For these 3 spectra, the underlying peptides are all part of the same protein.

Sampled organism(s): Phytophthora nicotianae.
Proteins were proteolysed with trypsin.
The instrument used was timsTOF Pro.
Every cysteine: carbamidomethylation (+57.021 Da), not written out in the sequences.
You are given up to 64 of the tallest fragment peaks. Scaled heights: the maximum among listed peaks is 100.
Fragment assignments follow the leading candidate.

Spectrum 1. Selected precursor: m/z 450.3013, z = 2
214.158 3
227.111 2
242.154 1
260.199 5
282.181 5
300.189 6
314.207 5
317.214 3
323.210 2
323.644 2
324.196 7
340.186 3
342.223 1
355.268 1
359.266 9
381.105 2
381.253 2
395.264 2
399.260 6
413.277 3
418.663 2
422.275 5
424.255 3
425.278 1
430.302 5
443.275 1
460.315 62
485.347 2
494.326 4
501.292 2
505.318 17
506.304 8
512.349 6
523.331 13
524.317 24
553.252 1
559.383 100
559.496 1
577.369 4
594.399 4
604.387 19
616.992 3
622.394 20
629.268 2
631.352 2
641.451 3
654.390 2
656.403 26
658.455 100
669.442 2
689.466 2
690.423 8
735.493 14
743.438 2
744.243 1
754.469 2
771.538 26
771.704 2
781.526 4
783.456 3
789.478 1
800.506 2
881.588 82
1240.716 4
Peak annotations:
214.16: a2
242.15: b2
260.20: y2
314.21: internal TVL
323.21: b3-H2O
324.20: b3-NH3
359.27: y3
399.26: internal VVTV
413.28: internal LVVT
422.28: b4-H2O
460.32: y4
523.33: b5-H2O
524.32: b5-NH3
559.38: y5
622.39: b6-H2O
658.46: y6
735.49: b7-H2O
771.54: y7
Proposed peptides:
  QLVVTVLK [99%]

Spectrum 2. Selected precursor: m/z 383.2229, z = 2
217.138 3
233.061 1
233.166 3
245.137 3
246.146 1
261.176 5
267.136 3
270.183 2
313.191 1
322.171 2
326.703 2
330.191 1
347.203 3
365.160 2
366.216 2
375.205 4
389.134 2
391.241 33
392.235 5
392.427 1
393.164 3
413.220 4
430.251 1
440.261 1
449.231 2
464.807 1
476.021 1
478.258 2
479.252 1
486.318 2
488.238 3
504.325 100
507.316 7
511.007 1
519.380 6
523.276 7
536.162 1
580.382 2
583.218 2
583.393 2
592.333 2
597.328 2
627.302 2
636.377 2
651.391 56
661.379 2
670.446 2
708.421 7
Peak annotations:
375.21: b4
391.24: y3
486.32: y4-H2O
488.24: b5-H2O
504.33: y4
651.39: y5
708.42: y6
Proposed peptides:
  GGFIMIK [99%]

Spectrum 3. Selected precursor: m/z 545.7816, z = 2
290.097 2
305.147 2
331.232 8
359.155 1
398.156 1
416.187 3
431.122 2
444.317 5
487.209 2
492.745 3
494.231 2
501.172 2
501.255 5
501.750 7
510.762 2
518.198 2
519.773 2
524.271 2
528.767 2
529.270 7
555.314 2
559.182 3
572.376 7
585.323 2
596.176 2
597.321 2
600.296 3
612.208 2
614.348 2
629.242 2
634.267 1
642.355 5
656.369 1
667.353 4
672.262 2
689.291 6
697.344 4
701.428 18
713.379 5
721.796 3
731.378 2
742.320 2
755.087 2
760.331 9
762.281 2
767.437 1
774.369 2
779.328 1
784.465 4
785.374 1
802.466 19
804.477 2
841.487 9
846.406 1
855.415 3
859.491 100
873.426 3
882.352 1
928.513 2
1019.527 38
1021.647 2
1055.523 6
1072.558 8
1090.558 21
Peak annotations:
331.23: y3
359.16: internal TEQ
444.32: y4
501.17: b5-H2O
501.26: y9-H2O^2+
501.75: y9-NH3^2+
572.38: y5
629.24: b6-H2O
701.43: y6
742.32: b7-H2O
760.33: b7
784.47: y7-H2O
802.47: y7
841.49: y8-H2O
855.42: b8-H2O
859.49: y8
873.43: b8
1019.53: y9
1090.56: precursor
Proposed peptides:
  ACGTEQIIAK [99%]

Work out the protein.
Eukaryotic translation initiation factor 5A (AM587_10014741, W2IXD6).

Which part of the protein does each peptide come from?
GGFIMIK (31-37), QLVVTVLK (138-145), ACGTEQIIAK (146-155).

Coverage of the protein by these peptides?
They cover 25 of 161 residues (16%).